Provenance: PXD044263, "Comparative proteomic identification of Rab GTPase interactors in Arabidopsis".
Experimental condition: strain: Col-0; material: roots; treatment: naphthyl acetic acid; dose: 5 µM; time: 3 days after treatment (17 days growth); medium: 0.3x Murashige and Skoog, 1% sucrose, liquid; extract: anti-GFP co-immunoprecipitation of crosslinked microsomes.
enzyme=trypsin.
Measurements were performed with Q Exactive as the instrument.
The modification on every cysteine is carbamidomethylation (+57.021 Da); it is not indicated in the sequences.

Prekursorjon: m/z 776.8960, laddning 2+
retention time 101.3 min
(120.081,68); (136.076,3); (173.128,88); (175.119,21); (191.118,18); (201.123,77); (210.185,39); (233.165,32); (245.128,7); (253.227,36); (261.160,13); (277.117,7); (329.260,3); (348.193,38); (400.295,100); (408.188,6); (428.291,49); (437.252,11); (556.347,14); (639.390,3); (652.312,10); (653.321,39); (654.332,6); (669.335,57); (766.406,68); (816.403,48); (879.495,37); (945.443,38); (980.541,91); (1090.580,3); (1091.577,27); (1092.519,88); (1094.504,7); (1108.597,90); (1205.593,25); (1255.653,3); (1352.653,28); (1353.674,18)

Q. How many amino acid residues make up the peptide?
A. Number of residues: 12.

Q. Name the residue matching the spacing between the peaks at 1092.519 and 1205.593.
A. For a gap of 113.074, the match is leucine or isoleucine (L/I), with residue mass 113.084.

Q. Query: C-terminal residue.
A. R, arginine.

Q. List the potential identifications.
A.
1) TVFLFEFPFYSR	0.99

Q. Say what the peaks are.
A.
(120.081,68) imm F; (136.076,3) imm Y; (173.128,88) a2; (175.119,21) y1; (191.118,18) unknown; (201.123,77) b2; (210.185,39) unknown; (233.165,32) int FL-CO; (245.128,7) y2-NH3; (253.227,36) unknown; (261.160,13) int FL; (277.117,7) int FE; (329.260,3) unknown; (348.193,38) b3; (400.295,100) unknown; (408.188,6) y3-NH3; (428.291,49) unknown; (437.252,11) unknown; (556.347,14) unknown; (639.390,3) unknown; (652.312,10) y5-NH3; (653.321,39) unknown; (654.332,6) unknown; (669.335,57) y5; (766.406,68) unknown; (816.403,48) y6; (879.495,37) unknown; (945.443,38) y7; (980.541,91) unknown; (1090.580,3) unknown; (1091.577,27) unknown; (1092.519,88) y8; (1094.504,7) unknown; (1108.597,90) unknown; (1205.593,25) y9; (1255.653,3) unknown; (1352.653,28) y10; (1353.674,18) unknown

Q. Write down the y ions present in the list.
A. y1, y5, y6, y7, y8, y9 and y10.

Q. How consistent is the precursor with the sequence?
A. The m/z calculates to 776.8954, so the error is +0.8 ppm.

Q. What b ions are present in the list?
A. b2 and b3.